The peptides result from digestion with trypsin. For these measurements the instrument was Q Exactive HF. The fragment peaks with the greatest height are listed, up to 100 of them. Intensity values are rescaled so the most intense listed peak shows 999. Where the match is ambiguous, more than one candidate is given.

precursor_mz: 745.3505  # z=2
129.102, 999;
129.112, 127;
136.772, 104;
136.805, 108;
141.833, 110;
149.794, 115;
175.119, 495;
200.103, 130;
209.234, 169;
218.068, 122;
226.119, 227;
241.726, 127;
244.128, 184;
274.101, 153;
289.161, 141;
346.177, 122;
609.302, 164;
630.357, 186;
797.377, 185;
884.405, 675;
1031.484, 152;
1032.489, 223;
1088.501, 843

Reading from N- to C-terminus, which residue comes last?
The residue is arginine (R).

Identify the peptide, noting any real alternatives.
* TGDKGFSSTFTGER [0.99]

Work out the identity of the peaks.
| m/z | ion |
|---|---|
| 1088.50 | y10 |
| 884.41 | y8 |
| 175.12 | y1 |
| 797.38 | y7 |
| 244.13 | int DK |
| 609.30 | y5 |
| 274.10 | b3 |
| 1031.48 | y9 |
| 129.11 | imm R |

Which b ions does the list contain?
b3.

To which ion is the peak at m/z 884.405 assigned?
The ion y8 accounts for m/z 884.405: the last 8 residues (SSTFTGER), charge 1+.